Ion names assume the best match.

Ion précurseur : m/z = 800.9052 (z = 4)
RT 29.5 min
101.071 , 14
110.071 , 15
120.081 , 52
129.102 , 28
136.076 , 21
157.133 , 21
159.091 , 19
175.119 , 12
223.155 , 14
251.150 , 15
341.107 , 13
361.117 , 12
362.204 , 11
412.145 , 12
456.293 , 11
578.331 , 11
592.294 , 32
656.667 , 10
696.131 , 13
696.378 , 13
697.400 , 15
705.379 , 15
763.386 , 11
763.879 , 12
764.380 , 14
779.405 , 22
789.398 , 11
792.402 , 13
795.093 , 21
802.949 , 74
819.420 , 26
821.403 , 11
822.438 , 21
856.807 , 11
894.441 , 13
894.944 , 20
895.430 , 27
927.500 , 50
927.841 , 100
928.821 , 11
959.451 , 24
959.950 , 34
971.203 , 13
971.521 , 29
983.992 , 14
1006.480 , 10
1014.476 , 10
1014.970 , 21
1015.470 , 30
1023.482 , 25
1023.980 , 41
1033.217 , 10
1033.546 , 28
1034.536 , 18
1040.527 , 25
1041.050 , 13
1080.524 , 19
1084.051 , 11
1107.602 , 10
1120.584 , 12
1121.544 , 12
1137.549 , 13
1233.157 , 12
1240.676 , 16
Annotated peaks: 362.204 y3, 592.294 y5, 705.379 y6, 819.420 y7, 1121.544 y10, 697.400 b6, 983.992 b17(2+), 1040.527 b18(2+), 1084.051 b19(2+), 129.102 y1-H2O, 157.133 a2, 101.071 immonium Q, 110.071 immonium H, 120.081 immonium F
Putative IDs: {"ALENRLPLEASKHFQECLSSQNLTESQK": 0.90}
Modifications: none
Elemental formula: C136H222N40O47S
Monoisotopic mass: 3199.5932 Da
Precursor mass error: -0.5 ppm
Explained intensity: 22%
Bonds covered: 8 of 27
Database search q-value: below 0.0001
Measured neutral mass: 3199.592 Da
Stretches of unproven order: A1-L6, P7-C17, S20-Q21, T24-E25, S26-K28

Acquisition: Organism(s): Akkermansia muciniphila ATCC BAA-835. Sample conditions: strain: MucT (ATCC BAA-835); material: cells; medium: basal medium; treatment: vehicle control; time: 21 h. Proteins were subjected to digestion with trypsin. Setup: Orbitrap Exploris 480, HCD.